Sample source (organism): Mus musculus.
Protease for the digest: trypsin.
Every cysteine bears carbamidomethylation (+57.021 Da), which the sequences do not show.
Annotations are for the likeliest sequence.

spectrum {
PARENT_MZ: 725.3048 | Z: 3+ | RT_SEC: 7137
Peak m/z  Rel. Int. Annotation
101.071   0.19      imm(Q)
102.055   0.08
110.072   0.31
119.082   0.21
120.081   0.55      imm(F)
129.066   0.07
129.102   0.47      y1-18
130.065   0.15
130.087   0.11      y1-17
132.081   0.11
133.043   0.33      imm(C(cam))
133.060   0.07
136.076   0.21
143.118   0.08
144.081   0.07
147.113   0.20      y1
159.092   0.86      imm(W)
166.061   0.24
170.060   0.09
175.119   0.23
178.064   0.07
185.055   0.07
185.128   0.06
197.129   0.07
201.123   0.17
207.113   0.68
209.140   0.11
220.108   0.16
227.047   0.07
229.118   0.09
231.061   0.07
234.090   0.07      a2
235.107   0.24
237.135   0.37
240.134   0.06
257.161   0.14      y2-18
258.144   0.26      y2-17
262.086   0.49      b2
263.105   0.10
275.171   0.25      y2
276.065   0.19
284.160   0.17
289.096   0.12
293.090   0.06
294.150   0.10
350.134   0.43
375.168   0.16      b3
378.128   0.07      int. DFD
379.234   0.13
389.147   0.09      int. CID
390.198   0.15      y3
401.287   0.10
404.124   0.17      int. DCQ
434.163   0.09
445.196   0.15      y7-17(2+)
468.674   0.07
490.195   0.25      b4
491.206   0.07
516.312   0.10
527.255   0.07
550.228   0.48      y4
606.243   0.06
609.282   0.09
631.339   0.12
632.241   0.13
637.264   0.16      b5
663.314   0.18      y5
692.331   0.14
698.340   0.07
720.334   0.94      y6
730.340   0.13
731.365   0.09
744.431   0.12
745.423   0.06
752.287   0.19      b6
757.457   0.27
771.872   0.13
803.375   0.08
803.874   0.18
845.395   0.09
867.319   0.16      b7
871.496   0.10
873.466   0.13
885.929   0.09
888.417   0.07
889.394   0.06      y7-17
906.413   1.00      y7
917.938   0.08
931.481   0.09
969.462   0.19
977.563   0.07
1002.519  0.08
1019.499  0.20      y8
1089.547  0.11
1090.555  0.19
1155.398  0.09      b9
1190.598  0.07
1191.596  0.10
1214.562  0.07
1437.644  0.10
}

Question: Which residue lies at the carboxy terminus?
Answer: Lysine (K)

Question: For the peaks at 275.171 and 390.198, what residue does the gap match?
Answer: The difference is 115.027, which corresponds to aspartate (D), residue mass 115.027.

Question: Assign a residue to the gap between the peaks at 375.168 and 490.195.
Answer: The spacing of 115.027 matches aspartate (D), whose residue mass is 115.027.

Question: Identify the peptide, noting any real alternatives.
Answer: TCIDFDDCQIWGICDQK 99%

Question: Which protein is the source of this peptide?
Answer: Low-density lipoprotein receptor-related protein 2 (Lrp2, A2ARV4), residues 344 to 360.

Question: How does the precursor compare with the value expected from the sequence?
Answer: Against the calculated m/z of 725.3044, the error is +0.5 ppm.

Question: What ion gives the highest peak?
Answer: The peak at m/z 906.413 is y7: the last 7 residues (WGICDQK), charge 1+.